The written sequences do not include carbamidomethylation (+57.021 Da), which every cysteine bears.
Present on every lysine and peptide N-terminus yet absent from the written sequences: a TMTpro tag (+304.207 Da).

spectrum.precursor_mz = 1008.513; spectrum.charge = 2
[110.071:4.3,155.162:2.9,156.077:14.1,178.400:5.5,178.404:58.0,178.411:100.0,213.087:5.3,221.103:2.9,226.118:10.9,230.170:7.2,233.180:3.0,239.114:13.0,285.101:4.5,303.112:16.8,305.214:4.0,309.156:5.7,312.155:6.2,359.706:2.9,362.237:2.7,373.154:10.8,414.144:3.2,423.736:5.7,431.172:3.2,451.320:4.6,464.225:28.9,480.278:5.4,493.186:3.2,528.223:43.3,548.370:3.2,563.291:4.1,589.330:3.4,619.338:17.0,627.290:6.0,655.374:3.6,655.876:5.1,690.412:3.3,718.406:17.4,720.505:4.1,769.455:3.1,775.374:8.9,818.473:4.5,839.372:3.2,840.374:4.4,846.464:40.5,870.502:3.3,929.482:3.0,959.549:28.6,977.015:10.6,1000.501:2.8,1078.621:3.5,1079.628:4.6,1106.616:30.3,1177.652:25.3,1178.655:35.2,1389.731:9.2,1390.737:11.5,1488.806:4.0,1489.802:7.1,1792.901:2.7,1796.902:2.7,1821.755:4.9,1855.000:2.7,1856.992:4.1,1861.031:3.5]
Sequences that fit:
- GGAEVQIFAPDVPQM(+15.99)H - 99%
PTMs: oxidation on M15
Elemental formula: C83[13C]7H139N21[15N]2O27S
Theoretical neutral mass: 2015.0107 Da
Share of listed intensity explained: 59%
Backbone bonds with an ion: 12 of 15
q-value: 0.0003
From protein: Glutamine amidotransferase-like class 1 domain-containing protein 3, mitochondrial (GATD3, P0DPI2)
Residues: 73-88
Taxon: Homo sapiens
Cleavage: one end was not made by the enzyme
Labelled peaks:
[110.071:4.3 imm(H),155.162:2.9 ?,156.077:14.1 y(1),178.400:5.5 ?,178.404:58.0 ?,178.411:100.0 ?,213.087:5.3 ?,221.103:2.9 ?,226.118:10.9 ?,230.170:7.2 ?,233.180:3.0 ?,239.114:13.0 y(2)-CH4SO,285.101:4.5 y(2)-H2O,303.112:16.8 y(2),305.214:4.0 tag ion,309.156:5.7 ?,312.155:6.2 PDV internal,359.706:2.9 ?,362.237:2.7 b(1),373.154:10.8 PQM(+15.99) internal,414.144:3.2 y(3)-NH3,423.736:5.7 ?,431.172:3.2 y(3),451.320:4.6 ?,464.225:28.9 y(4)-CH4SO,480.278:5.4 ?,493.186:3.2 ?,528.223:43.3 y(4),548.370:3.2 ?,563.291:4.1 y(5)-CH4SO,589.330:3.4 ?,619.338:17.0 b(4),627.290:6.0 y(5),655.374:3.6 ?,655.876:5.1 ?,690.412:3.3 a(5),718.406:17.4 b(5),720.505:4.1 ?,769.455:3.1 ?,775.374:8.9 y(7)-CH4SO,818.473:4.5 a(6),839.372:3.2 y(7),840.374:4.4 ?,846.464:40.5 b(6),870.502:3.3 ?,929.482:3.0 ?,959.549:28.6 b(7),977.015:10.6 ?,1000.501:2.8 ?,1078.621:3.5 a(8),1079.628:4.6 a(8) isotope,1106.616:30.3 b(8),1177.652:25.3 b(9),1178.655:35.2 b(9) isotope,1389.731:9.2 b(11),1390.737:11.5 b(11) isotope,1488.806:4.0 b(12),1489.802:7.1 b(12) isotope,1792.901:2.7 ?,1796.902:2.7 ?,1821.755:4.9 ?,1855.000:2.7 ?,1856.992:4.1 ?,1861.031:3.5 ?]

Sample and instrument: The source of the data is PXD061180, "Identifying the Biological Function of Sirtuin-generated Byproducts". Species sampled: Homo sapiens. Recorded for this sample: strain: HCT116; material: cell lysate; extract: soluble fraction after 48-58 °C heat gradient; multiplexed treatments: water control, O-acetyl-ADP-ribose, ADP-ribose, nicotinamide, NAD, AMP (1 mM each). The sample was digested using trypsin. Fragment spectra were generated by HCD and measured on Orbitrap Fusion Lumos.